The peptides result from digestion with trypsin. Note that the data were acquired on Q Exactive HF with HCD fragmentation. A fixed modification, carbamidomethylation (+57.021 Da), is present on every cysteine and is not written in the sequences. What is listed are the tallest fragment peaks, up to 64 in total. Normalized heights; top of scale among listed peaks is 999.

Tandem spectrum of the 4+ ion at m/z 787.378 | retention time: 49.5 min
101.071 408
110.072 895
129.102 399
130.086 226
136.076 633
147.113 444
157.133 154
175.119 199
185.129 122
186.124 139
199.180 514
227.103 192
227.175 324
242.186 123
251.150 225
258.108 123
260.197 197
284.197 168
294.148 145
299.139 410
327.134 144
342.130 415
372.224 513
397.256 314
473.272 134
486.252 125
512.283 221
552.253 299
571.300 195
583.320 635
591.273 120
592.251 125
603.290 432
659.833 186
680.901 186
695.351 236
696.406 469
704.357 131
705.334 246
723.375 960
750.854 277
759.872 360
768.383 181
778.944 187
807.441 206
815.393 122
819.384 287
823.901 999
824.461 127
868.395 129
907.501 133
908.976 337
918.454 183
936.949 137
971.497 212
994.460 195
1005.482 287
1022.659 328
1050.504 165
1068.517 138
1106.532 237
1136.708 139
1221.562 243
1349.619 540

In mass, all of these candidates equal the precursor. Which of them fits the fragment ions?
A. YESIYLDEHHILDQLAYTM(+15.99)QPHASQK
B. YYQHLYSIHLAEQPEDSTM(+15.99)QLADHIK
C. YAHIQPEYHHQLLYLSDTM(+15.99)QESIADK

The answer is B. Per candidate, the matched b and y ions number 2 for A, 22 for B and 2 for C.

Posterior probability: 0.99
Peak annotations: 101.07 is immonium Q; 110.07 is immonium H; 129.10 is y1-H2O+; 130.09 is y1-NH3+; 136.08 is immonium Y; 147.11 is y1+; 157.13 is internal LA-CO; 185.13 is internal LA; 227.10 is internal PE; 242.19 is y2-H2O+; 251.15 is internal HL; 258.11 is internal EQ; 260.20 is y2+; 299.14 is a2+; 327.13 is b2+; 342.13 is internal PED; 397.26 is y3+; 486.25 is y8++; 512.28 is y4+; 583.32 is y5+; 592.25 is b4+; 603.29 is b9++; 659.83 is b10++; 695.35 is b11++; 696.41 is y6+; 705.33 is b5+; 750.85 is y13++; 759.87 is b12++; 807.44 is y7-NH3+; 815.39 is b13-NH3++; 823.90 is b13++; 824.46 is y7+; 868.40 is b6+; 907.50 is y8-CH4SO+; 936.95 is b15++; 971.50 is y8+; 994.46 is b16++; 1050.50 is b8-H2O+; 1068.52 is b8+